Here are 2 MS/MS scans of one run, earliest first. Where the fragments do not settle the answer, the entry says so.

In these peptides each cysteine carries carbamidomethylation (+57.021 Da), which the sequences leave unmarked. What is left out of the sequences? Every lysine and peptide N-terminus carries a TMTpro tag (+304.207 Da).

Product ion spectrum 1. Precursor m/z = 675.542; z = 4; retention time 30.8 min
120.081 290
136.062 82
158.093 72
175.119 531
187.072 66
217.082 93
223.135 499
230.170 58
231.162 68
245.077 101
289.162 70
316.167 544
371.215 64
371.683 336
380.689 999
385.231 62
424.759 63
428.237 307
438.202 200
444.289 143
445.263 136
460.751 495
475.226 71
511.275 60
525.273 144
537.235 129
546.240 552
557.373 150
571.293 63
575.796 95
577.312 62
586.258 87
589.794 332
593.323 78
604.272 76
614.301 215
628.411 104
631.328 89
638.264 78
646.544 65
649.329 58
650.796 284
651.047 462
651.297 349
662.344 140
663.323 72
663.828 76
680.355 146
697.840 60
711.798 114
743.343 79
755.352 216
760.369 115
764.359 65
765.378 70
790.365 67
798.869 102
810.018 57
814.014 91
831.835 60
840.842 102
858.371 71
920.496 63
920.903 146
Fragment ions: [(175.119, "y1"), (445.263, "y4"), (223.135, "y4 2+"), (631.328, "y6"), (316.167, "y6 2+"), (760.369, "y7"), (380.689, "y7 2+"), (438.202, "y8 2+"), (546.240, "y10 2+"), (231.162, "b1 2+"), (920.496, "b5"), (460.751, "b5 2+"), (525.273, "b6 2+"), (589.794, "b7 2+"), (663.323, "b8 2+"), (158.093, "y1-NH3"), (371.215, "y3-NH3"), (428.237, "y4-NH3"), (614.301, "y6-NH3"), (743.343, "y7-NH3"), (371.683, "y7-H2O 2+"), (858.371, "y8-NH3"), (537.235, "y10-H2O 2+"), (638.264, "y12-H3PO4 2+"), (711.798, "y13-H3PO4 2+"), (840.842, "y15-H3PO4 2+"), (557.373, "b2-NH3"), (628.411, "b3-NH3"), (697.840, "b9-H3PO4 2+"), (755.352, "b10-H3PO4 2+"), (798.869, "b11-H3PO4 2+"), (920.903, "b13-H3PO4 2+"), (650.796, "prec-H3PO4 4+"), (187.072, "internal EG"), (217.082, "internal SE"), (245.077, "internal DE"), (120.081, "immonium F"), (651.047, "prec-H3PO4 4+ isotope"), (651.297, "prec-H3PO4 4+ 2nd isotope"), (663.828, "b8 2+ isotope")]
Possible identities:
#1 RIACDEEFS(+79.97)DSEDEGEGGRR as its M+1 isotope | 75%
#2 RIACDEEFSDS(+79.97)EDEGEGGRR as its M+1 isotope | 20%
Positional isomers that this scan does not fully resolve.
Taxon: Mus musculus

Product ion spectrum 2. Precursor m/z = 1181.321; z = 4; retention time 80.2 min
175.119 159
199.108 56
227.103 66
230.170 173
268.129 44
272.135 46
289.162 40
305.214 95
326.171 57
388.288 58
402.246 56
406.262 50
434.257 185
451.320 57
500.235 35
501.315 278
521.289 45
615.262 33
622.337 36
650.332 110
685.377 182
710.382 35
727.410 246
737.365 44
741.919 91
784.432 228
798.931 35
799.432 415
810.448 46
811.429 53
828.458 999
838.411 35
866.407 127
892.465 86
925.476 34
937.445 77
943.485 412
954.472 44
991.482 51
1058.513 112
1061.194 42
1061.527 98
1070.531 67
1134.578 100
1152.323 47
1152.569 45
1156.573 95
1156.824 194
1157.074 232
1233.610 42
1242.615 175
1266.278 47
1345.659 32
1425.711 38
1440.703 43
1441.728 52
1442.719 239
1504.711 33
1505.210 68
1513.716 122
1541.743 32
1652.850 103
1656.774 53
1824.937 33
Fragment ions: [(175.119, "y1"), (289.162, "y2"), (402.246, "y3"), (501.315, "y4"), (727.410, "y6"), (828.458, "y7"), (943.485, "y8"), (1058.513, "y9"), (1345.659, "y12"), (1442.719, "y13"), (1652.850, "y15"), (1824.937, "y17"), (1134.578, "y21 2+"), (1242.615, "y23 2+"), (434.257, "b1"), (521.289, "b2"), (650.332, "b3"), (737.365, "b4"), (866.407, "b5"), (937.445, "b6"), (685.377, "b7 2+"), (741.919, "b8 2+"), (799.432, "b9 2+"), (892.465, "b11 2+"), (272.135, "y2-NH3"), (710.382, "y6-NH3"), (810.448, "y7-H2O"), (811.429, "y7-NH3"), (925.476, "y8-H2O"), (1233.610, "y23-H2O 2+"), (1513.716, "y29-H3PO4 2+"), (1070.531, "b15-H3PO4 2+"), (406.262, "a1"), (622.337, "a3"), (838.411, "a5"), (1156.573, "prec-H3PO4 4+"), (199.108, "internal PT"), (227.103, "internal PE"), (326.171, "internal PEV"), (500.235, "internal PTSVD"), (615.262, "internal PTSVDD"), (305.214, "cleaved tag"), (1156.824, "prec-H3PO4 4+ isotope"), (1157.074, "prec-H3PO4 4+ 2nd isotope")]
Possible identities:
#1 ESESEAKLDGETAS(+79.97)DSESRAETAPLPTSVDDTPEVLNR as its M+1 isotope | 50%
#2 ESESEAKLDGET(+79.97)ASDSESRAETAPLPTSVDDTPEVLNR as its M+1 isotope | 40%
#3 ESESEAKLDGETASDS(+79.97)ESRAETAPLPTSVDDTPEVLNR as its M+1 isotope | 10%
Positional isomers that this scan does not fully resolve.
Taxon: Mus musculus

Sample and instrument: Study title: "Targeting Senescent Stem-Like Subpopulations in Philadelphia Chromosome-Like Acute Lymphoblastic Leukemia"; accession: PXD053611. The sample is from Mus musculus. The study looks for mechanisms of therapeutic escape in CRLF2-rearranged Ph-like acute lymphoblastic leukemia patient-derived xenografts treated in vivo with the JAK inhibitor ruxolitinib. Leukemia cells harvested at five treatment timepoints from two xenograft models were combined in one TMT16 phosphoproteomics pool. The pool was fractionated, and each run is one fraction. The sample: run type: fraction series; material: leukemia cells from xenograft; health: CRLF2-rearranged Ph-like B-cell acute lymphoblastic leukemia; treatment: ruxolitinib in vivo; extract: TiO2 phosphopeptide enrichment; mixed channels: ruxolitinib 0, 3, 7, 28, 56 days in two xenograft models; fraction: 7. For digestion, trypsin was used. The instrument in this experiment was Q Exactive HF; ions were fragmented by HCD.